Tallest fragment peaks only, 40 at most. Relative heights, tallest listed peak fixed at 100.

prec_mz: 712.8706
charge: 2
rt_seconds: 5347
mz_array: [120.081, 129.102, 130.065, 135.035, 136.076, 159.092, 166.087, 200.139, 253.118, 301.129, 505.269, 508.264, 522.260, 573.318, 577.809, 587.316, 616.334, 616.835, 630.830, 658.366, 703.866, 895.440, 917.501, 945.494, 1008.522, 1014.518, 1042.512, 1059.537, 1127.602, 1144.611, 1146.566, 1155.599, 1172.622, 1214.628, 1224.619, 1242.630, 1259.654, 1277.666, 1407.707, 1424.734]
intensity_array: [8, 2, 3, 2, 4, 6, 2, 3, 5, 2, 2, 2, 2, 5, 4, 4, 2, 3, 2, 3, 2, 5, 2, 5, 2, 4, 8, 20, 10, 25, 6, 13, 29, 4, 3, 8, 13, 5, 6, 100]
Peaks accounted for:
mz,ion
166.087,y_1 +F
253.118,y_2 +S
1277.666,y_10
658.366,b_5
945.494,b_7 +TW
1059.537,b_8 +N
1172.622,b_9 +I
1259.654,b_10 +S
1042.512,b_8-NH3
1155.599,b_9-NH3
577.809,b_9-H2O^2+
1242.630,b_10-NH3
917.501,a_7
703.866,precursor-H2O^2+
1424.734,precursor
120.081,imm F
159.092,imm W
Match: FPREKTWNISF - very high
Modifications: none; Chemical formula: C68H97N17O17; Precursor error: +1.3 ppm; Matched intensity: 70%; Backbone bonds with an ion: 6 of 10; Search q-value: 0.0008; From protein: Patatin-like phospholipase domain-containing protein 2 (PNPLA2, Q96AD5); Location: 2-12; Measured neutral mass: 1423.727 Da; Order not fixed by the main ion series: P2-K5, T6-W7

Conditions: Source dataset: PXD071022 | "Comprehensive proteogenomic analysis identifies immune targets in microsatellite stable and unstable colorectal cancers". The material is from Homo sapiens. Sample details: material: primary tumor tissue (colon); clinical group: colorectal adenocarcinoma; extract: HLA class I peptides (W6/32 immunoprecipitation). Proteolytic digestion was not part of the sample preparation. Instrument | Orbitrap Ascend.